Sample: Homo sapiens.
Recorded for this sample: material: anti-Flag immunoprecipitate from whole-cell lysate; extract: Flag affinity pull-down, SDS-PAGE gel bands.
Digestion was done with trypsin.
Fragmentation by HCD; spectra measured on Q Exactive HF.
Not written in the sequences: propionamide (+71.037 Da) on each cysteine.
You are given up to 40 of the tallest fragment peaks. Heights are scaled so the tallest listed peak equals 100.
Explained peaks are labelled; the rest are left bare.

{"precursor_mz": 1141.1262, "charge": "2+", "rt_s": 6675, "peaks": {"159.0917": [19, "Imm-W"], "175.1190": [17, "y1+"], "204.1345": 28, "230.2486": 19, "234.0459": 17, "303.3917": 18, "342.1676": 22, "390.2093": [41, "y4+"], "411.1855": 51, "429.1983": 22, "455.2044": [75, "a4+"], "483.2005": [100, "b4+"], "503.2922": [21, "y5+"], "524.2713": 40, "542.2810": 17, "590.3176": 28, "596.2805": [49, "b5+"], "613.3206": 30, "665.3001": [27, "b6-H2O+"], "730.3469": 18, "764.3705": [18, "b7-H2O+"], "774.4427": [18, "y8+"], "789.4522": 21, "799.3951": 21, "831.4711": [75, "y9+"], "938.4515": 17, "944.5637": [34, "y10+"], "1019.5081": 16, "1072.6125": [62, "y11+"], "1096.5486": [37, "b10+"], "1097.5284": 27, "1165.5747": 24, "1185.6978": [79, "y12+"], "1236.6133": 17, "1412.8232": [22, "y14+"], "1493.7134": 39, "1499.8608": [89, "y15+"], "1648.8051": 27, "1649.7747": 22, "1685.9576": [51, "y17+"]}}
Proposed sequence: [Gln->pyro-Glu]-QANWLSVSNIIQLGGTIIGSAR, very high
PTMs: cyclisation to pyroglutamate on the N-terminus
Formula: C101H165N29O31
Cleavages seen: 12 of 21
Species: Homo sapiens
Order not shown by the fragments: Q1-W4, S6-V7, N9-I10, G15-I17, G19-A21